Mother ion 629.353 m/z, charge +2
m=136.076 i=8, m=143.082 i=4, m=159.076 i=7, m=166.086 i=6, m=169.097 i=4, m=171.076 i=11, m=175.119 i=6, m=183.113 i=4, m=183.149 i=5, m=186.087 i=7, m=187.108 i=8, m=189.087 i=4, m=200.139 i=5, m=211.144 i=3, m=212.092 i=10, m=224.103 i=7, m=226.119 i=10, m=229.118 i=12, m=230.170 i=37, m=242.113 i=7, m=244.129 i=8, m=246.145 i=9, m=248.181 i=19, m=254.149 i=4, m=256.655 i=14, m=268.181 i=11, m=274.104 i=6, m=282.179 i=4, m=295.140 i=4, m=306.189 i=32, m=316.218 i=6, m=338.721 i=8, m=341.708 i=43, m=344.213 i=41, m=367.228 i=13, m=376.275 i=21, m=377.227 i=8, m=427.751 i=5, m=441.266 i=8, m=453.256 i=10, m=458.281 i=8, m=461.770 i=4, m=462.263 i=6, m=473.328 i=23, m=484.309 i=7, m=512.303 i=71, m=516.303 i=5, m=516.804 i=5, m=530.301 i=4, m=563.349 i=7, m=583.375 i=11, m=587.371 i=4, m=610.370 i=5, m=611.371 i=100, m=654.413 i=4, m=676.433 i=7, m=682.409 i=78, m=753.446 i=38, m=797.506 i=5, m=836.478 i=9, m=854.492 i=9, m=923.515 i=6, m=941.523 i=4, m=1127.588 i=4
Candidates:
1. (+229.16)-NPAVAATSANL - very high
Theoretical neutral mass: 1256.6928 Da
Share of listed intensity explained: 58%
Protein: Mucin-1 (MUC1, P15941)
Taxon: Homo sapiens
Measured neutral mass: 1256.691 Da
Cleavage: one end was not made by the enzyme
Order not shown by the fragments: N10-L11
Labelled peaks:
b4 611.37
b5 682.41
b3 512.30
b1 344.21
b6 753.45
intact tag 230.17
y2-NH3 229.12
a4 583.38
int. TS-H2O 171.08
int. AAT-H2O 226.12
y2 246.15
b7 854.49
b7-H2O 836.48
int. AAT 244.13
b2 441.27
int. AN 186.09
a3 484.31
int. SA 159.08
a1 316.22
b8-H2O 923.52
b8 941.52
a5 654.41
int. TS 189.09
int. AA 143.08
int. PA 169.10

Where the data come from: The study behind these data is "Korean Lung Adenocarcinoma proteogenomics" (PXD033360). Taxon: Homo sapiens. Sample conditions: material: lung tissue; clinical group: never-smoker lung adenocarcinoma without EGFR or ALK alteration; extract: tryptic peptides, high-pH reversed-phase fraction, global proteome; fraction: 12. Proteolysis was carried out with trypsin. Acquisition details: instrument Q Exactive, fragmentation HCD.